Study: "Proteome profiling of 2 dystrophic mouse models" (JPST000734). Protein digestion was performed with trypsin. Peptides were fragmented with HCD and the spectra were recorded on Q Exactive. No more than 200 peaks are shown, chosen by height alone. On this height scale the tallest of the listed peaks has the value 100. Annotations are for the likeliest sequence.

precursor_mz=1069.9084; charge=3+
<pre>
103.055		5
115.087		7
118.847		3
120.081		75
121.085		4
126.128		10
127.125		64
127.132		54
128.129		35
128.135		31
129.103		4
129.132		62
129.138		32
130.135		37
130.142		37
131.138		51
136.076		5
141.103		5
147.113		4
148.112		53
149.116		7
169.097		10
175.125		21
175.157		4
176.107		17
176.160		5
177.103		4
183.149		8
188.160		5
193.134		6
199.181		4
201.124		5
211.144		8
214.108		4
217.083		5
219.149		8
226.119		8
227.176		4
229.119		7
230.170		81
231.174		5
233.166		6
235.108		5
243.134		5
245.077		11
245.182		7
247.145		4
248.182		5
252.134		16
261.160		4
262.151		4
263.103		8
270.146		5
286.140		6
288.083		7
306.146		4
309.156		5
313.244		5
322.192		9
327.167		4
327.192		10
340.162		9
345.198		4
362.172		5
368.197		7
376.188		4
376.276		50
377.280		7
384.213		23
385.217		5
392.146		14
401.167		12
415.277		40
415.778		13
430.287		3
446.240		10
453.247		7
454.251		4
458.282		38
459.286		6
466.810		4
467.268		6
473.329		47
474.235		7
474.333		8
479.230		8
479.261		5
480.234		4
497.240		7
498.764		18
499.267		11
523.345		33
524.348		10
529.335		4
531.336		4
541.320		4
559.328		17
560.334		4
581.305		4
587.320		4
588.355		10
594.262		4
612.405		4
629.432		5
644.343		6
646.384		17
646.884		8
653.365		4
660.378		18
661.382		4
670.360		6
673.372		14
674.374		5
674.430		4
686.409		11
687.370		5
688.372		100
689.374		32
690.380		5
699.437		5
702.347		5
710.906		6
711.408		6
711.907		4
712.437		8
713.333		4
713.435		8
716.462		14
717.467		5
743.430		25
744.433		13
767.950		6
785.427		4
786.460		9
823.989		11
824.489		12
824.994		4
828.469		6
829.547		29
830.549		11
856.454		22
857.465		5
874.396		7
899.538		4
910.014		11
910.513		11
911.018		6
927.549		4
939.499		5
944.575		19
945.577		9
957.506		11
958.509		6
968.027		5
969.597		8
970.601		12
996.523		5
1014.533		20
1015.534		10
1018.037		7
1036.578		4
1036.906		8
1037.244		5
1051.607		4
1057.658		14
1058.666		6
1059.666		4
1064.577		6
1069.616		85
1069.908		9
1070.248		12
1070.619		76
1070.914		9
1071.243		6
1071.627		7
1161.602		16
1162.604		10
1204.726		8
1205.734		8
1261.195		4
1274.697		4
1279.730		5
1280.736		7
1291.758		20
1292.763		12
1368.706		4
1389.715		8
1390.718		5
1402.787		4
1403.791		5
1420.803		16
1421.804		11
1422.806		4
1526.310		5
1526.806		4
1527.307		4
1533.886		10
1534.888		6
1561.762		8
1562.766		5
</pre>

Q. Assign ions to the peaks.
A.
* 120.081 = F immonium
* 121.085 = F immonium iso1
* 126.128 = reporter
* 127.125 = reporter
* 127.132 = reporter
* 128.129 = reporter
* 128.135 = reporter
* 129.132 = reporter
* 129.138 = reporter
* 130.135 = reporter
* 130.142 = reporter
* 131.138 = reporter
* 141.103 = PA-CO internal
* 169.097 = PA internal
* 199.181 = LI-CO internal
* 201.124 = IS internal
* 217.083 = ES internal
* 227.176 = LI internal
* 229.119 = ID internal
* 230.170 = intact tag
* 231.174 = intact tag iso1
* 233.166 = FI-CO internal
* 235.108 = SF internal
* 243.134 = IE internal
* 252.134 = PAT-H2O internal
* 261.160 = FI internal
* 270.146 = PAT internal
* 286.140 = IDG internal
* 288.083 = DGD internal
* 306.146 = TGF internal
* 327.167 = PATG internal
* 376.188 = FID internal
* 376.276 = y1
* 377.280 = y1 iso1
* 384.213 = b4-H2O(2+)
* 401.167 = IDGD internal
* 415.277 = y5(2+)
* 415.778 = y5(2+) iso1
* 430.287 = a1
* 458.282 = b1
* 459.286 = b1 iso1
* 473.329 = y2
* 474.235 = PATGF internal
* 474.333 = y2 iso1
* 479.261 = b6(2+)
* 498.764 = b7-H2O(2+)
* 499.267 = b7-H2O(2+) iso1
* 529.335 = y7(2+)
* 531.336 = a2
* 541.320 = b2-H2O
* 559.328 = b2
* 560.334 = b2 iso1
* 581.305 = b8(2+)
* 587.320 = PATGFI internal
* 612.405 = y3-NH3
* 629.432 = y3
* 646.384 = y9(2+)
* 646.884 = y9(2+) iso1
* 660.378 = a3
* 661.382 = a3 iso1
* 670.360 = b3-H2O
* 688.372 = b3
* 689.374 = b3 iso1
* 690.380 = b3 iso2
* 699.437 = y4-NH3
* 710.906 = y10(2+)
* 711.408 = y10(2+) iso1
* 711.907 = y10(2+) iso2
* 716.462 = y4
* 717.467 = y4 iso1
* 785.427 = b4
* 823.989 = y12(2+)
* 824.489 = y12(2+) iso1
* 824.994 = y12(2+) iso2
* 829.547 = y5
* 830.549 = y5 iso1
* 910.014 = y14(2+)
* 910.513 = y14(2+) iso1
* 911.018 = y14(2+) iso2
* 927.549 = y6-NH3
* 939.499 = b6-H2O
* 944.575 = y6
* 945.577 = y6 iso1
* 957.506 = b6
* 958.509 = b6 iso1
* 996.523 = b7-H2O
* 1014.533 = b7
* 1015.534 = b7 iso1
* 1057.658 = y7
* 1058.666 = y7 iso1
* 1059.666 = y7 iso2
* 1069.908 = parent(3+)
* 1070.248 = parent(3+) iso1
* 1161.602 = b8
* 1162.604 = b8 iso1
* 1204.726 = y8
* 1205.734 = y8 iso1
* 1274.697 = b9
* 1291.758 = y9
* 1292.763 = y9 iso1
* 1389.715 = b10
* 1390.718 = b10 iso1
* 1402.787 = y10-H2O
* 1403.791 = y10-H2O iso1
* 1420.803 = y10
* 1421.804 = y10 iso1
* 1422.806 = y10 iso2
* 1533.886 = y11
* 1534.888 = y11 iso1
* 1561.762 = b12
* 1562.766 = b12 iso1

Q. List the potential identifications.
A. {"[+229.1629]-K[+100.0160]TEPATGFIDGDLIESFLDISRPK[+229.1629]": "highly likely, 90%"}